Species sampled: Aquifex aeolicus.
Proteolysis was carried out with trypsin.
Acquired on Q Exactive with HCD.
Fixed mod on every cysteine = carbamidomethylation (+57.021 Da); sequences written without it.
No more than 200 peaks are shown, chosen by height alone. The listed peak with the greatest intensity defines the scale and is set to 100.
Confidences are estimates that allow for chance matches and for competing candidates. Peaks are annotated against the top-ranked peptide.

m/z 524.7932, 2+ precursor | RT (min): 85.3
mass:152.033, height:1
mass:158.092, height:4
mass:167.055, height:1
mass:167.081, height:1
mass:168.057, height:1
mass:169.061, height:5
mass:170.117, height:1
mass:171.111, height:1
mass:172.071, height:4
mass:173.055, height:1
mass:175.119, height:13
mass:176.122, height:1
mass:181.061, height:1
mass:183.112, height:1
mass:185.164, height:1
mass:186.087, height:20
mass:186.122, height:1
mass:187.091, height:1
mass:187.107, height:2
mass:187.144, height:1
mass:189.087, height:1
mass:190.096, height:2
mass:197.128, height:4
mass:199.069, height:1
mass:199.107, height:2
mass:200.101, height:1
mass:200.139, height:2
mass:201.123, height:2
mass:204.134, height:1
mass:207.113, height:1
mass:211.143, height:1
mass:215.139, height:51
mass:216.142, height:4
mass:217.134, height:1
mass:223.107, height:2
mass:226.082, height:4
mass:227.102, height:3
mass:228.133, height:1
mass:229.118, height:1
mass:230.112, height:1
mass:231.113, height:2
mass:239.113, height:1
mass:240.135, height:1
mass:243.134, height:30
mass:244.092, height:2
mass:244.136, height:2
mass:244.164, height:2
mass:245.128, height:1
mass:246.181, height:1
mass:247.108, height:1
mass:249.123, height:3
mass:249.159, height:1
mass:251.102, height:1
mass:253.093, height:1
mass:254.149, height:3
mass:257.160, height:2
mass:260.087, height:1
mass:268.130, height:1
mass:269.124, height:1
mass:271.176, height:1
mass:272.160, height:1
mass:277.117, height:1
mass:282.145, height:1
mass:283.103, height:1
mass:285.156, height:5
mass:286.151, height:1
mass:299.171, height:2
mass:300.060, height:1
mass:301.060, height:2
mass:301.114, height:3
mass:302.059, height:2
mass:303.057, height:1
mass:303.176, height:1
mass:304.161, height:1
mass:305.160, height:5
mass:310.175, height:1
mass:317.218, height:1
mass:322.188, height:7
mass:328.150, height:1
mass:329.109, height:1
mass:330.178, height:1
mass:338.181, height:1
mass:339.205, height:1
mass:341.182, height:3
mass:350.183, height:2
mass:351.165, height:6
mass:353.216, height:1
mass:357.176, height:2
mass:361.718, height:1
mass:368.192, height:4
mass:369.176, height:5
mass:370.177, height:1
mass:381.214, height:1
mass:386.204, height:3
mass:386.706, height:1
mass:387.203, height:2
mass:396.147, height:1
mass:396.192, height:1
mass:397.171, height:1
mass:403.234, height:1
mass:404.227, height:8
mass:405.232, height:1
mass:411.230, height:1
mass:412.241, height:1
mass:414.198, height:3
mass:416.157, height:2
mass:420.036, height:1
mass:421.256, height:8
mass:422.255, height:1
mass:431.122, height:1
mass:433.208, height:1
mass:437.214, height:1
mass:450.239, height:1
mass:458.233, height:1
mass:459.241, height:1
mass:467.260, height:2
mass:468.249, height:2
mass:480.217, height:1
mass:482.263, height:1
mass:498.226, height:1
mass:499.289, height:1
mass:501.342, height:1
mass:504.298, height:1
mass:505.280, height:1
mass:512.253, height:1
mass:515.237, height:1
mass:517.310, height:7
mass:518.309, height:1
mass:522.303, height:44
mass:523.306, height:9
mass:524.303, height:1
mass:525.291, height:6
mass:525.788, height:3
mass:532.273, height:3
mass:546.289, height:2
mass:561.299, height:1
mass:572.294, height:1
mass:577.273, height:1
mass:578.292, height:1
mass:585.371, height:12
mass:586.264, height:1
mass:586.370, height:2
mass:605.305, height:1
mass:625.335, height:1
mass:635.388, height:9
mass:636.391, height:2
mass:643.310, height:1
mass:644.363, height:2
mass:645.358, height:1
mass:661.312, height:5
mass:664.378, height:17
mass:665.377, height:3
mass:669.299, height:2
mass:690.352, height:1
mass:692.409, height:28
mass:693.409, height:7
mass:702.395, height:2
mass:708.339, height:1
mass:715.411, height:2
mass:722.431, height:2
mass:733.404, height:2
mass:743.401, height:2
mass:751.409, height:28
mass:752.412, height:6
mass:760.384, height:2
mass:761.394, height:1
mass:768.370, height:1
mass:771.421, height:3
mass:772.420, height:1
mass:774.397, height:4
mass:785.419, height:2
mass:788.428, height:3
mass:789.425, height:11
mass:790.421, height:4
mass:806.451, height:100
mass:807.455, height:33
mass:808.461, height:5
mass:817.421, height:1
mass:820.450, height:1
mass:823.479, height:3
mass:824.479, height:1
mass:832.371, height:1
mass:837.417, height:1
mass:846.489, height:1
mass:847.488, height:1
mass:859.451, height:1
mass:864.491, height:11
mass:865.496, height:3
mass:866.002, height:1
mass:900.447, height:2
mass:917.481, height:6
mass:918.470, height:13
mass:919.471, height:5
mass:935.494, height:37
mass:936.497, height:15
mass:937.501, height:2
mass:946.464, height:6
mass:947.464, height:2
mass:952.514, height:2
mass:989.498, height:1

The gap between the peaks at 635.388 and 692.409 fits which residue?
Observed 57.021, residue mass 57.021, matched to glycine (G).

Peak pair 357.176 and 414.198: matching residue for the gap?
The separation is 57.022, consistent with glycine (G) at residue mass 57.021.

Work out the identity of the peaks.
175.119 [y1], 322.188 [y2], 421.256 [y3], 522.303 [y4], 635.388 [y5], 692.409 [y6], 806.451 [y7], 935.494 [y8], 468.249 [y8++], 243.134 [b2], 357.176 [b3], 414.198 [b4], 158.092 [y1-NH3], 305.160 [y2-NH3], 404.227 [y3-NH3], 504.298 [y4-H2O], 505.280 [y4-NH3], 789.425 [y7-NH3], 917.481 [y8-H2O], 918.470 [y8-NH3], 459.241 [y8-H2O++], 396.192 [b4-H2O], 397.171 [b4-NH3], 215.139 [a2], 386.204 [a4], 171.111 [internal GI], 172.071 [internal NG], 183.112 [internal TV-H2O], 201.123 [internal TV], 226.082 [internal EN-H2O], 244.092 [internal EN], 254.149 [internal GIT-H2O], 272.160 [internal GIT], 283.103 [internal ENG-H2O], 285.156 [internal NGI], 301.114 [internal ENG], 176.122 [y1 M+1], 216.142 [a2 M+1], 244.136 [b2 M+1], 405.232 [y3-NH3 M+1], 523.306 [y4 M+1], 636.391 [y5 M+1], 693.409 [y6 M+1], 790.421 [y7-NH3 M+1], 807.455 [y7 M+1], 808.461 [y7 M+2], 919.471 [y8-NH3 M+1], 936.497 [y8 M+1], 937.501 [y8 M+2]

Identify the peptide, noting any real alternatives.
IENGITVFR - confident

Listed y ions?
y1, y2, y3, y4, y5, y6, y7 and y8.

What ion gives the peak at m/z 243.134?
m/z 243.134 is labelled b2, which refers to the first 2 residues (IE), charge 1+.